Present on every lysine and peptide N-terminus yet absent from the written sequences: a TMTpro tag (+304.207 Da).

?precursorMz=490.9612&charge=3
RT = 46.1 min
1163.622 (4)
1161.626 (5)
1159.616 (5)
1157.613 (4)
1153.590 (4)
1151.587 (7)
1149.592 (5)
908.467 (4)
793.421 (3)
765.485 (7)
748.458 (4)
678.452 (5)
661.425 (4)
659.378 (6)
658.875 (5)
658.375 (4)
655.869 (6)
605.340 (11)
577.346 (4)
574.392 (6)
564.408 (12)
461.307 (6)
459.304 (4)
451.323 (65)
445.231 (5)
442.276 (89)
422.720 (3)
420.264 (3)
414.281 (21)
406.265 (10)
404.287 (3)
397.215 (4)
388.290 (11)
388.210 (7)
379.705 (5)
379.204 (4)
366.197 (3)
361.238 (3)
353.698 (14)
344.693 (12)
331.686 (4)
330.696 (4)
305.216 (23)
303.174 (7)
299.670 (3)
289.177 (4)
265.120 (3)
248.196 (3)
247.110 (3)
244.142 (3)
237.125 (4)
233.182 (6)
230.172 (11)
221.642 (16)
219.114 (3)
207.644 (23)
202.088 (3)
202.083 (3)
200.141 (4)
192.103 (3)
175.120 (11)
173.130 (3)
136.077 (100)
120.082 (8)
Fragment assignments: 136.077: imm. Y; 202.083: int. SN; 221.642: b1++; 237.125: int. YT-CO; 247.110: int. YT-H2O; 265.120: int. YT; 303.174: b2++; 305.216: cleaved tag; 344.693: b3-H2O++; 353.698: b3++; 388.210: b4-H2O++; 397.215: b4++; 414.281: a1; 442.276: b1; 445.231: b5-H2O++; 451.323: y1; 564.408: y2; 577.346: a2; 605.340: b2; 661.425: y3-NH3; 678.452: y3; 748.458: y4-NH3; 765.485: y4; 793.421: b4
Possible peptides:
  HYTSNIK 99%
PTMs: only the fixed ones | Formula: C54[13C]14H109N13[15N]4O18 | Mass error: +8.8 ppm | Share of listed intensity explained: 66% | Bond coverage: 6 of 6 | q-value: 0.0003 | Protein's organism: Mus musculus

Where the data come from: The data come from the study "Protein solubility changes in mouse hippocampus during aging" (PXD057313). Material from Mus musculus was analysed. Sample conditions: run type: fraction series; material: hippocampus; fraction: 1. For digestion, trypsin was used. MS2 spectra: HCD, acquired on Orbitrap Exploris 480.